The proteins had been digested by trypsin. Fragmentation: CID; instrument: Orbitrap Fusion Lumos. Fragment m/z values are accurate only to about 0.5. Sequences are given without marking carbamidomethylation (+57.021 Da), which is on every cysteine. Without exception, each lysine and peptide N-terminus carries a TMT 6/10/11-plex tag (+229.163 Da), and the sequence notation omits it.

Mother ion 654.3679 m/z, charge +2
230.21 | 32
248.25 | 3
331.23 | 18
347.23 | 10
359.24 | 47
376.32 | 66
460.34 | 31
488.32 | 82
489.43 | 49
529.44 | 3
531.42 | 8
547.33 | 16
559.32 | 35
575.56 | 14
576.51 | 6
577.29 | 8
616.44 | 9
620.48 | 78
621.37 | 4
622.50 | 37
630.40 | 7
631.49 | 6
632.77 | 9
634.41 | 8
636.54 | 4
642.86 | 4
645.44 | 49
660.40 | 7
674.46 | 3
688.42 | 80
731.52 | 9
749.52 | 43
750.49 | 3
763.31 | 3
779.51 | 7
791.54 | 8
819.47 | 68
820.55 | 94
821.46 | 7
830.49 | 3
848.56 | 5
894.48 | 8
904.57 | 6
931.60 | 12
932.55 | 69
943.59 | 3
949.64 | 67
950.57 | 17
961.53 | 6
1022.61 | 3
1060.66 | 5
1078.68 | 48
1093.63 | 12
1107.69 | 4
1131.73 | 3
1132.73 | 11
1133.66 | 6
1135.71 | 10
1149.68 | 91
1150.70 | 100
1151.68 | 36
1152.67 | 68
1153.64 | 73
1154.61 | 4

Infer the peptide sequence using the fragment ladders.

The precursor ion (m/z 654.3679, charge 2+) has a neutral mass of 1306.721 Da.

y ions: C-terminus first, starting mass water plus a proton (19.018):
y1 376.32: +357.30 = K(+229.16)
y2 489.43: +113.11 = L/I
y3 620.48: +131.05 = M
y4 749.52: +129.04 = E
y5 820.55: +71.03 = A
y6 949.64: +129.09 = E
From: last y ion; to: whole peptide (MH+); difference: 358.09 = E with the terminal +229.16

We read the b series from the N-terminus, starting from a proton (1.007):
b1 359.24: +358.23 = E with the terminal +229.16
b2 488.32: +129.08 = E
b3 559.32: +71.00 = A
b4 688.42: +129.10 = E
b5 819.47: +131.05 = M
b6 932.55: +113.08 = L/I
What remains between the final b ion and the whole peptide (MH+, less water)? 357.17 = K(+229.16)

We match the spectrum to EEAEMLK, calculated mass 1306.721 Da. Caveat: nothing in these steps tells L from I.

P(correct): 0.99
Peak identities: y5 820.55, b2 488.32, b4 688.42, y3 620.48, b6 932.55, b5 819.47, y6 949.64, y1 376.32, y2 489.43, precursor-H2O++ 645.44, b1 359.24, y4 749.52, b3 559.32, a2 460.34, a1 331.23, y6 13C 950.57, y6-H2O 931.60, y4-H2O 731.52, a3 531.42, a5 791.54, a4 660.40, y5 13C 821.46, a6 904.57, y3 13C 621.37, y4 13C 750.49